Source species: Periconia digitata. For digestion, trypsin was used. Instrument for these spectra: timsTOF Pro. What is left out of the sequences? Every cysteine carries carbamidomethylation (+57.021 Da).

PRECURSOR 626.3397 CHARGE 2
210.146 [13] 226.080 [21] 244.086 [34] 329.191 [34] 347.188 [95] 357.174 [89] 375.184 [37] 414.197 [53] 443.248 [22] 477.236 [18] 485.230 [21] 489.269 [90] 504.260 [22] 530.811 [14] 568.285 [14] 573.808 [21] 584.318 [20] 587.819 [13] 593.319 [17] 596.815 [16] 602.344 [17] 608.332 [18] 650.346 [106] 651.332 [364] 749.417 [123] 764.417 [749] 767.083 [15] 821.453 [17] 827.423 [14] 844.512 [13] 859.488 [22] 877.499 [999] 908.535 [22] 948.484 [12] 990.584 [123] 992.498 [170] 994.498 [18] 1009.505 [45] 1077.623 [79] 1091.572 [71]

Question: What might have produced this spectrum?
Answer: SSSIIIFDLEK
Reliability: 99%

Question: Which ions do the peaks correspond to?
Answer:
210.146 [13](unassigned) 226.080 [21](unassigned) 244.086 [34](unassigned) 329.191 [34](unassigned) 347.188 [95](a4) 357.174 [89](b4-H2O) 375.184 [37](b4) 414.197 [53](unassigned) 443.248 [22](unassigned) 477.236 [18](unassigned) 485.230 [21](unassigned) 489.269 [90](internal IIFD) 504.260 [22](y4) 530.811 [14](unassigned) 568.285 [14](unassigned) 573.808 [21](unassigned) 584.318 [20](unassigned) 587.819 [13](unassigned) 593.319 [17](unassigned) 596.815 [16](unassigned) 602.344 [17](unassigned) 608.332 [18](unassigned) 650.346 [106](unassigned) 651.332 [364](y5) 749.417 [123](unassigned) 764.417 [749](y6) 767.083 [15](unassigned) 821.453 [17](unassigned) 827.423 [14](unassigned) 844.512 [13](unassigned) 859.488 [22](y7-H2O) 877.499 [999](y7) 908.535 [22](unassigned) 948.484 [12](unassigned) 990.584 [123](y8) 992.498 [170](unassigned) 994.498 [18](unassigned) 1009.505 [45](unassigned) 1077.623 [79](y9) 1091.572 [71](unassigned)